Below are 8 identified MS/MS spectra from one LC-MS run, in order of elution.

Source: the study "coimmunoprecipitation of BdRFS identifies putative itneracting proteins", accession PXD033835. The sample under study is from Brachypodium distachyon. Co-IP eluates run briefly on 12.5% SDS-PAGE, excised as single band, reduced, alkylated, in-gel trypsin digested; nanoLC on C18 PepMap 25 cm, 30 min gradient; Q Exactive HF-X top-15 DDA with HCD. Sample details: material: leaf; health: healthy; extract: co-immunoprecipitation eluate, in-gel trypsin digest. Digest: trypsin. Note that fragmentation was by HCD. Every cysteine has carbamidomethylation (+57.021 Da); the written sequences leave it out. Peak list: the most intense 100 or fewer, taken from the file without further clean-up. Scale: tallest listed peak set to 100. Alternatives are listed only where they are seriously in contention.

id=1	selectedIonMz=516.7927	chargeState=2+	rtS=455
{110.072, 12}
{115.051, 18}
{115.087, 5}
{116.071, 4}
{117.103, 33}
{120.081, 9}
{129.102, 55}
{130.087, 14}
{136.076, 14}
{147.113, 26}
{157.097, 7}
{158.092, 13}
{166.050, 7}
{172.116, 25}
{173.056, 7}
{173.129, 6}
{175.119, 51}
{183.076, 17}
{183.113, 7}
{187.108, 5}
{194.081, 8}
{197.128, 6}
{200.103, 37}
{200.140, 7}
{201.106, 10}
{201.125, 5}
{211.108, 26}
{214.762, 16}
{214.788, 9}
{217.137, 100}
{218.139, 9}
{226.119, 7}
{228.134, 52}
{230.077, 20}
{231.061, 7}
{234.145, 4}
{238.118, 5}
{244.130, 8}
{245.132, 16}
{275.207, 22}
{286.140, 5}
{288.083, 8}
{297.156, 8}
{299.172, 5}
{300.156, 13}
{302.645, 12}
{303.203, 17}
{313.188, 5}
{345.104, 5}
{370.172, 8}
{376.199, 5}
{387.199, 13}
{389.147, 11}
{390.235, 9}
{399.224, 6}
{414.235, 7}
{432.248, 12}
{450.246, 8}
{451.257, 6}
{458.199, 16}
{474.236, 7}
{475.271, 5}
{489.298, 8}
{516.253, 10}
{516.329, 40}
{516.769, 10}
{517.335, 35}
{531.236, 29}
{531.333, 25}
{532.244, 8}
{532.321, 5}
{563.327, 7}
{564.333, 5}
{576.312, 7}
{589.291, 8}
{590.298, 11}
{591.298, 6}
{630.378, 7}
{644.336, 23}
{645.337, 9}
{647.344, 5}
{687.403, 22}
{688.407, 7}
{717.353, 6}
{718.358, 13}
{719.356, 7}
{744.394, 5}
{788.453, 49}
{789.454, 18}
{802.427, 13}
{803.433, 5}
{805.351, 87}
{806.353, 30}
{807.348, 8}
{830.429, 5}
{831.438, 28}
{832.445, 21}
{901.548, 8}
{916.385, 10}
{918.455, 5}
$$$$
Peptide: MIGELVDKK [confident, 99%]
Elemental formula: C45H81N11O14S
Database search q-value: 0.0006
Residues the ladder does not order: G3-L5
Fragment matches: 217.14 is a2 | 129.10 is y1-H2O | 788.45 is y7 | 147.11 is y1 | 275.21 is y2 | 789.45 is y7 M+1 | 245.13 is b2 | 130.09 is y1-NH3 | 218.14 is a2 M+1 | 390.24 is y3 | 901.55 is y8 | 489.30 is y4

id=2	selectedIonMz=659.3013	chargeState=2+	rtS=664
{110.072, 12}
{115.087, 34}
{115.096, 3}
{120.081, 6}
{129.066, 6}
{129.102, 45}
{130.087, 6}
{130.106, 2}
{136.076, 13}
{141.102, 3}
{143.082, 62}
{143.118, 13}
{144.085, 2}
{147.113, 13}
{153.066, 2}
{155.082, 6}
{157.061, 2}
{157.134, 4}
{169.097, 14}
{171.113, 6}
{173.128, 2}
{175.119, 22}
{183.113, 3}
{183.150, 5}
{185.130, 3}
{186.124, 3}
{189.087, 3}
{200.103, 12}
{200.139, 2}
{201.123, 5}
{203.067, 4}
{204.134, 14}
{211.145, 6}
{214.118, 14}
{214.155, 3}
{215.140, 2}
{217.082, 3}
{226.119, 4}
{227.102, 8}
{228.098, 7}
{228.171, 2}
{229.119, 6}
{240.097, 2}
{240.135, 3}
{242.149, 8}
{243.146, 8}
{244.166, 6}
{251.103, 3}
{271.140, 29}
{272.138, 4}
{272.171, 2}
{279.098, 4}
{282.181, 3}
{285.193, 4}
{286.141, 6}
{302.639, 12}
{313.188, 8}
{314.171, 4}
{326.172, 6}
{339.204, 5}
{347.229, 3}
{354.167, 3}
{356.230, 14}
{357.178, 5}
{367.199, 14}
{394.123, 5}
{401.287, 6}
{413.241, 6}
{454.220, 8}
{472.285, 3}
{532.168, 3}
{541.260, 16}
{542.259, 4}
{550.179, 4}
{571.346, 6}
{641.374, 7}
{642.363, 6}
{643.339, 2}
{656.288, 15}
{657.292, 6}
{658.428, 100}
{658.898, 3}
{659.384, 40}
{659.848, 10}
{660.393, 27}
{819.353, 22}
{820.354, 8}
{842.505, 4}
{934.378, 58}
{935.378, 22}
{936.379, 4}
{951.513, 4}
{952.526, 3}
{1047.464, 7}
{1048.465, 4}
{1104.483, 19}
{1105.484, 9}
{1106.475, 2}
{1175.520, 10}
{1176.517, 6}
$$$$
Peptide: AAAGIDYDSSYGK [confident, 99%]
Elemental formula: C57H84N14O22
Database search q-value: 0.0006
Residues the ladder does not order: none
Fragment matches: 143.08 is b2 | 934.38 is y8 | 129.10 is y1-H2O | 115.09 is a2 | 271.14 is b4 | 935.38 is y8 M+1 | 819.35 is y7 | 1104.48 is y10 | 541.26 is y5 | 656.29 is y6 | 204.13 is y2 | 214.12 is b3 | 367.20 is y3 | 136.08 is immonium Y | 147.11 is y1 | 143.12 is int. GI-CO | 200.10 is int. AAG | 1175.52 is y11 | 1105.48 is y10 M+1 | 242.15 is int. AGI | 820.35 is y7 M+1 | 313.19 is int. AAGI | 243.15 is a4 | 1047.46 is y9 | 171.11 is int. GI | 130.09 is y1-NH3 | 286.14 is int. GID | 229.12 is int. ID | 1176.52 is y11 M+1 | 657.29 is y6 M+1 | 129.07 is int. AG | 394.12 is int. DYD | 201.12 is int. ID-CO | 357.18 is int. AGID | 1048.47 is y9 M+1 | 203.07 is int. DS | 936.38 is y8 M+2 | 279.10 is int. DY | 542.26 is y5 M+1 | 251.10 is int. SY | 186.12 is a3 | 130.11 is y1-H2O M+1 | 144.09 is b2 M+1

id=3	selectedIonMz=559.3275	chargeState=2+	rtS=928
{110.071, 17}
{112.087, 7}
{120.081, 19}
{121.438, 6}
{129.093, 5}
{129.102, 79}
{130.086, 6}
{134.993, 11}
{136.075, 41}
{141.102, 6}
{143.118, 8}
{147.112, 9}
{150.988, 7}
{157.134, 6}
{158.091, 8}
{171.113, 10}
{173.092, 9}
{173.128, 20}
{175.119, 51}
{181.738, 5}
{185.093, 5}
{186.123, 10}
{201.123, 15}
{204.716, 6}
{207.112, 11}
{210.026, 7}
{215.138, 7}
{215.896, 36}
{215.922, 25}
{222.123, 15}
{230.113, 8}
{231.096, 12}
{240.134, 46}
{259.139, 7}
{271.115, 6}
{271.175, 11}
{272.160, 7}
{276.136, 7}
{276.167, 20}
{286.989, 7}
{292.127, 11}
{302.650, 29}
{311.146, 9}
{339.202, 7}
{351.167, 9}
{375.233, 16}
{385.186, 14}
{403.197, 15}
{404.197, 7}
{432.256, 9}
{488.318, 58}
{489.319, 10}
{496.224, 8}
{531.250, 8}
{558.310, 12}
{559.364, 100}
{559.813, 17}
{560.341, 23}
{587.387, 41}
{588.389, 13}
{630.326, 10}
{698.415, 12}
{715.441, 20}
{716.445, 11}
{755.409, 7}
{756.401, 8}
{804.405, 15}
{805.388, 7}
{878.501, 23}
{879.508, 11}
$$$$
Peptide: [Gln->pyro-Glu]-QKYQVLVTR [confident, 99%]
Elemental formula: C51H84N14O14
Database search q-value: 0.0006
Residues the ladder does not order: Q1-K2
Fragment matches: 488.32 is y4 | 175.12 is y1 | 240.13 is b2 | 136.08 is immonium Y | 587.39 is y5 | 878.50 is y7 | 276.17 is y2 | 173.13 is int. VT-CO | 715.44 is y6 | 375.23 is y3 | 403.20 is b3 | 222.12 is b2-H2O | 201.12 is int. VT | 385.19 is b3-H2O | 588.39 is y5 M+1 | 698.42 is y6-NH3 | 716.45 is y6 M+1 | 292.13 is int. YQ | 879.51 is y7 M+1 | 489.32 is y4 M+1 | 630.33 is b5 | 158.09 is y1-NH3 | 531.25 is b4 | 112.09 is immonium R-NH3 | 404.20 is b3 M+1 | 259.14 is y2-NH3

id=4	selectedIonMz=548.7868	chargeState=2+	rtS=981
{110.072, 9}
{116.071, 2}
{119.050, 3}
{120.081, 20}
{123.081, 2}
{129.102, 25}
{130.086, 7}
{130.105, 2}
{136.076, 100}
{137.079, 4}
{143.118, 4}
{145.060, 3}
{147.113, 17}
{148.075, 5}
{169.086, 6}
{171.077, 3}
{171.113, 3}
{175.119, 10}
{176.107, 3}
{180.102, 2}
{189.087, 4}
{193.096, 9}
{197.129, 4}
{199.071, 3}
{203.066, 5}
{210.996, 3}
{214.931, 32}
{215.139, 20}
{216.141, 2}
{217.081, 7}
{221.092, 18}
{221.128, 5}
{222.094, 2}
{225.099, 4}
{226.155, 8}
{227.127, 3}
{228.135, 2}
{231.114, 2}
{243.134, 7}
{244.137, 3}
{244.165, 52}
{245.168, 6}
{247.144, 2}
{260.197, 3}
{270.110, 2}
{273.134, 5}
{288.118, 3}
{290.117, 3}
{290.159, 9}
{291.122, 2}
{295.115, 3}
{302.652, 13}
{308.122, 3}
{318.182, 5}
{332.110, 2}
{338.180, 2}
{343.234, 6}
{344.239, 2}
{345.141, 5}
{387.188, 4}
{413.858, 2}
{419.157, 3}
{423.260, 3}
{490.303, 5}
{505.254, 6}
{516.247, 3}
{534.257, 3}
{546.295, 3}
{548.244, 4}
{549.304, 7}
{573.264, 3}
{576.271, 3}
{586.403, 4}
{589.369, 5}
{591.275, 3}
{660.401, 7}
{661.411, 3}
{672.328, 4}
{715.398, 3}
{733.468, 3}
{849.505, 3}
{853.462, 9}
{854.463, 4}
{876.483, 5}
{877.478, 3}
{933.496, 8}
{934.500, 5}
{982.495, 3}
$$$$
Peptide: YGSEAVFVPK [confident, 99%]
Elemental formula: C52H77N11O15
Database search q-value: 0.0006
Residues the ladder does not order: none
Fragment matches: 136.08 is immonium Y | 244.17 is y2 | 129.10 is y1-H2O | 120.08 is immonium F | 221.09 is b2 | 147.11 is y1 | 193.10 is a2 | 226.16 is y2-H2O | 933.50 is y9 | 660.40 is y6 | 217.08 is int. SE | 130.09 is y1-NH3 | 245.17 is y2 M+1 | 343.23 is y3 | 934.50 is y9 M+1 | 318.18 is int. AVF | 589.37 is y5 | 345.14 is int. GSEA | 490.30 is y4 | 876.48 is y8 | 197.13 is int. VP | 189.09 is int. SE-CO | 137.08 is immonium Y M+1 | 143.12 is int. AV-CO | 387.19 is int. SEAV | 308.12 is b3 | 145.06 is int. GS | 171.11 is int. AV | 290.12 is b3-H2O | 419.16 is b4-H2O | 199.07 is int. SE-H2O | 288.12 is int. SEA | 247.14 is int. VF | 270.11 is int. SEA-H2O | 344.24 is y3 M+1 | 222.09 is b2 M+1 | 130.11 is y1-H2O M+1

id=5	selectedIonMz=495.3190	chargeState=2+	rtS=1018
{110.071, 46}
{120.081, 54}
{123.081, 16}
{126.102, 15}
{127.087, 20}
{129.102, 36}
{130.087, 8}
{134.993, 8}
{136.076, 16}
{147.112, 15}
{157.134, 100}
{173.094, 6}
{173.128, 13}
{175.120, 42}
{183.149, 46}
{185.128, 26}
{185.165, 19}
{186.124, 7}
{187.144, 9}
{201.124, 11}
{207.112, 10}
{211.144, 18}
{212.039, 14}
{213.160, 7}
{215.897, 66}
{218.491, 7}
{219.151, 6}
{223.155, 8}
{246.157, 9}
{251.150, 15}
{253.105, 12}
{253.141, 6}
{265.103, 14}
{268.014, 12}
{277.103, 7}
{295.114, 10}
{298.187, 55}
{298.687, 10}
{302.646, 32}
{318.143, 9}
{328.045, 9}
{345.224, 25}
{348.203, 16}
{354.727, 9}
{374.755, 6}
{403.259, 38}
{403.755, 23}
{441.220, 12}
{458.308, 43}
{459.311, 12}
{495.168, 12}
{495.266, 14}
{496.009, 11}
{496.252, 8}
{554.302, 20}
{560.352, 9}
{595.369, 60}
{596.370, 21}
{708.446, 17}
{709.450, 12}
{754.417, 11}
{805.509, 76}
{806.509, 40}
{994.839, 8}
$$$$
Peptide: ALPLHLVAR [confident, 99%]
Elemental formula: C46H80N14O10
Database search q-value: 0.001
Residues the ladder does not order: A1-L2
Fragment matches: 157.13 is a2 | 805.51 is y7 | 595.37 is y5 | 298.19 is y5++ | 110.07 is immonium H | 183.15 is int. LP-CO | 458.31 is y4 | 175.12 is y1 | 806.51 is y7 M+1 | 403.26 is y7++ | 185.13 is b2 | 345.22 is y3 | 596.37 is y5 M+1 | 185.17 is int. LV-CO | 211.14 is int. LP | 708.45 is y6 | 348.20 is int. PLH | 251.15 is int. LH | 709.45 is y6 M+1 | 459.31 is y4 M+1 | 298.69 is y5++ M+1 | 354.73 is y6++ | 560.35 is int. PLHLV | 246.16 is y2 | 223.16 is int. LH-CO | 213.16 is int. LV

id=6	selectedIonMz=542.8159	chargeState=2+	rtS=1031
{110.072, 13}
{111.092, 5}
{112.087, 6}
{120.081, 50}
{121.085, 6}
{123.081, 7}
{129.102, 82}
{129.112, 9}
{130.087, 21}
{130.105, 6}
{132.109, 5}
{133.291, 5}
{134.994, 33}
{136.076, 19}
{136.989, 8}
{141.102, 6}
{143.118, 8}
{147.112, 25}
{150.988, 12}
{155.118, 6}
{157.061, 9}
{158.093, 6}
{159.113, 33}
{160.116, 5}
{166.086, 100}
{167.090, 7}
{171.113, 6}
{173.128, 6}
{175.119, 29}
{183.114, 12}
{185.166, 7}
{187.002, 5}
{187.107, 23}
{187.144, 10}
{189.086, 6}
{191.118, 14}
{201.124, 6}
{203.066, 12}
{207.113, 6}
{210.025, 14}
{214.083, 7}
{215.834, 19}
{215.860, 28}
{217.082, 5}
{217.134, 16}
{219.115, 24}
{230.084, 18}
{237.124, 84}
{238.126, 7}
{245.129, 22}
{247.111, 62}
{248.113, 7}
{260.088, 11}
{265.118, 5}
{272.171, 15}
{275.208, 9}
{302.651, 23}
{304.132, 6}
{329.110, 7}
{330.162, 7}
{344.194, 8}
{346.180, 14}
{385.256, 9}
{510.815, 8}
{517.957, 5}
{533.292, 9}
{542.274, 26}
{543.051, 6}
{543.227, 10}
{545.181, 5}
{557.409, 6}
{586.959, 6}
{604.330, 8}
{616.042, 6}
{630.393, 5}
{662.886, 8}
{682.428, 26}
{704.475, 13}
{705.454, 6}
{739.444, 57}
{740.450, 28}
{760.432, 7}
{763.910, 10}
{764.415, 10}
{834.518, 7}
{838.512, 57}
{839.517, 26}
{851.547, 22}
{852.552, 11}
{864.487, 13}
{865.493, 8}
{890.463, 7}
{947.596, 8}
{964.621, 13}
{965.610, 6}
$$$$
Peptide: VM[Oxidation]VGPTVLPR [confident, 99%]
Elemental formula: C48H85N13O13S
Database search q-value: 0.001
Residues the ladder does not order: V1-M2, P5-V7
Fragment matches: 247.11 is b2 | 838.51 is y8 | 739.44 is y7 | 175.12 is y1 | 740.45 is y7 M+1 | 682.43 is y6 | 839.52 is y8 M+1 | 219.12 is a2 | 272.17 is y2 | 346.18 is b3 | 183.11 is b2-CH4SO | 385.26 is y3 | 129.11 is immonium R | 510.82 is p-CH4SO++ | 248.11 is b2 M+1 | 112.09 is immonium R-NH3 | 158.09 is y1-NH3 | 304.13 is int. M[Oxidation]VG

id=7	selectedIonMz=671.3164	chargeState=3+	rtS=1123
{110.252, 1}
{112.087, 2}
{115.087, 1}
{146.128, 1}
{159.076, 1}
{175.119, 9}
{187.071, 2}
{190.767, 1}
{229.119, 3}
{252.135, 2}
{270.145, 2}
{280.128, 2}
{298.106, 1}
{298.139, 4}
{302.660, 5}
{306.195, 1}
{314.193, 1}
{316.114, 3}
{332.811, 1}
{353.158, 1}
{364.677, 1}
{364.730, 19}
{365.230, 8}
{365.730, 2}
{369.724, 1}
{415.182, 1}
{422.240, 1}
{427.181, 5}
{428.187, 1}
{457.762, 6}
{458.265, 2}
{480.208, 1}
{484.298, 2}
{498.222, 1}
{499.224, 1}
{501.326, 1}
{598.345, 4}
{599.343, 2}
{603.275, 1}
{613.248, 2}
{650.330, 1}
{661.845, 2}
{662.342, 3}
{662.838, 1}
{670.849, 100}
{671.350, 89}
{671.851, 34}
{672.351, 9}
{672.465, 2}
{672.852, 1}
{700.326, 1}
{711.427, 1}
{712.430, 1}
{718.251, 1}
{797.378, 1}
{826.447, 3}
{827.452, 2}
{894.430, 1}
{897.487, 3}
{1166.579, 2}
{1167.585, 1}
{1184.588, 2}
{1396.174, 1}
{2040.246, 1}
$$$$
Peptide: GEEVVSMTVEGPPPPDESR [probable, 90%]
Elemental formula: C84H134N22O33S
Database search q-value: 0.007
Residues the ladder does not order: G1-E2, V5-G11, P15-S18
Fragment matches: 175.12 is y1 | 316.11 is b3 | 187.07 is b2 | 112.09 is immonium R-NH3 | 894.43 is y8 | 415.18 is b4 | 603.28 is y5 | 298.11 is b3-H2O | 159.08 is a2 | 700.33 is y6 | 797.38 is y7

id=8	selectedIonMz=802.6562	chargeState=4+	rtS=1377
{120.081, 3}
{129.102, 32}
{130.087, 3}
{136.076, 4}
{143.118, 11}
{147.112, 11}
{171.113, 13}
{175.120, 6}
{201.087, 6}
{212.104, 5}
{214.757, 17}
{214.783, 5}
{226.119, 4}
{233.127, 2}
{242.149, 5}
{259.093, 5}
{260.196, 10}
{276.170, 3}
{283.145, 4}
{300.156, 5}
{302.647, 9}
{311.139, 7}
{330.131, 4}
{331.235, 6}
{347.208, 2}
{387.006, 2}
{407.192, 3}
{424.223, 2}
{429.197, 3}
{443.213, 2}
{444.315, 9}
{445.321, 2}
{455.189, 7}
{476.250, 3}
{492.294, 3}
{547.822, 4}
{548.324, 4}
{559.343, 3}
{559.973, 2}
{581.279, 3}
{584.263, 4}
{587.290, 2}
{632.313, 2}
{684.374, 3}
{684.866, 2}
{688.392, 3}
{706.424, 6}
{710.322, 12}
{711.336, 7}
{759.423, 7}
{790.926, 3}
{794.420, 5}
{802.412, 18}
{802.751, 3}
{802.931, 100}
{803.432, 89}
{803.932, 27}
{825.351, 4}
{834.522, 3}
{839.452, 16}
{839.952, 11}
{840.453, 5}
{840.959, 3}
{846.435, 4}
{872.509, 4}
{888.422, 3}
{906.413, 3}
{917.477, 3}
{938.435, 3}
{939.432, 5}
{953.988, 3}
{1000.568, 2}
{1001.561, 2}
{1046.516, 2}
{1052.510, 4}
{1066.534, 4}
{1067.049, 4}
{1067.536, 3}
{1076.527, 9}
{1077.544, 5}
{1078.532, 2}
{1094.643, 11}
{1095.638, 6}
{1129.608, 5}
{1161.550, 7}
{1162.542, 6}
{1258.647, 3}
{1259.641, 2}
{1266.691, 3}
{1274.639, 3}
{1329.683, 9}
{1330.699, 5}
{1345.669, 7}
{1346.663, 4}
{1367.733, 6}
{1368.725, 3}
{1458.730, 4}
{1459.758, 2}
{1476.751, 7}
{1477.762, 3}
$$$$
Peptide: VAEELQKYDPQNDPNVTGDPYKTLFVAR [confident, 99%]
Elemental formula: C143H219N37O47
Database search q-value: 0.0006
Residues the ladder does not order: V1-A2, L5-D9, N12-D13, N15-V16, G18-D19, P20-Y21, T23-L24, F25-A27
Fragment matches: 839.45 is y15++ | 171.11 is b2 | 143.12 is a2 | 839.95 is y15++ M+1 | 1094.64 is y9 | 1076.53 is b9 | 455.19 is int. DPQN | 1367.73 is y12 | 1095.64 is y9 M+1 | 706.42 is y6 | 175.12 is y1 | 300.16 is b3 | 840.45 is y15++ M+2 | 136.08 is immonium Y | 1066.53 is y19++ | 547.82 is y9++ | 330.13 is int. AEE | 548.32 is y9++ M+1 | 684.37 is y12++ | 120.08 is immonium F | 840.96 is y15++ M+3 | 429.20 is b4 | 1266.69 is y11 | 492.29 is y4 | 953.99 is y17++ | 834.52 is y7 | 790.93 is y14++ | 407.19 is int. KYD | 559.97 is y15+++ | 443.21 is int. AEEL | 587.29 is b10++